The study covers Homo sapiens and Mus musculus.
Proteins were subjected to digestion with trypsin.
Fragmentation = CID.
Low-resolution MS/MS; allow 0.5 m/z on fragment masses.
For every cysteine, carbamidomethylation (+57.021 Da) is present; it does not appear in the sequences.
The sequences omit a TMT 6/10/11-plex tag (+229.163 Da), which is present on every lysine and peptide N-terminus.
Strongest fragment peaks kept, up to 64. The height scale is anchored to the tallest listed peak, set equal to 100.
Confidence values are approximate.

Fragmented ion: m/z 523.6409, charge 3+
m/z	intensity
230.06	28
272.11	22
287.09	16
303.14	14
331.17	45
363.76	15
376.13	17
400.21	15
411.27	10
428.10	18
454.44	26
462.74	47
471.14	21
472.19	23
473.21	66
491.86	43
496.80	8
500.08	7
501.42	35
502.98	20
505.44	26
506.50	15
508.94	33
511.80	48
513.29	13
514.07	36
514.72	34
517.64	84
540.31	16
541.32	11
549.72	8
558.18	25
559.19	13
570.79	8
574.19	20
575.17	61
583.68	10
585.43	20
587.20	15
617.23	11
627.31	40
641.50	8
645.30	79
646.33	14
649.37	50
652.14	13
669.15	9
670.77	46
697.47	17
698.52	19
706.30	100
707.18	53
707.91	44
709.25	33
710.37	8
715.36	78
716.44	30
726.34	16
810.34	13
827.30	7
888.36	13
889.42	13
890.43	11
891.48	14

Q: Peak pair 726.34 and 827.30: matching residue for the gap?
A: The match is threonine (T): gap 100.96, residue mass 101.05.

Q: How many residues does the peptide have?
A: Number of residues: 14.

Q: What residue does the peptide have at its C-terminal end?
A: Residue: arginine (R).

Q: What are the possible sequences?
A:
1) GLASSPTGGALRPR (99%)

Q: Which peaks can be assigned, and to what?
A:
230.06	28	?
272.11	22	y_2
287.09	16	b_1
303.14	14	?
331.17	45	?
363.76	15	y_7++
376.13	17	?
400.21	15	b_2
411.27	10	y_3-NH3
428.10	18	y_3
454.44	26	?
462.74	47	y_9++
471.14	21	?
472.19	23	?
473.21	66	?
491.86	43	?
496.80	8	?
500.08	7	?
501.42	35	?
502.98	20	?
505.44	26	?
506.50	15	?
508.94	33	?
511.80	48	?
513.29	13	?
514.07	36	?
514.72	34	b_10++
517.64	84	precursor-H2O+++
540.31	16	b_4-H2O
541.32	11	?
549.72	8	y_11++
558.18	25	b_4
559.19	13	?
570.79	8	?
574.19	20	?
575.17	61	?
583.68	10	?
585.43	20	y_12++
587.20	15	?
617.23	11	?
627.31	40	?
641.50	8	?
645.30	79	b_5
646.33	14	b_5 13C
649.37	50	b_12++
652.14	13	?
669.15	9	?
670.77	46	?
697.47	17	?
698.52	19	?
706.30	100	?
707.18	53	?
707.91	44	?
709.25	33	?
710.37	8	?
715.36	78	?
716.44	30	?
726.34	16	y_7
810.34	13	?
827.30	7	y_8
888.36	13	?
889.42	13	?
890.43	11	?
891.48	14	?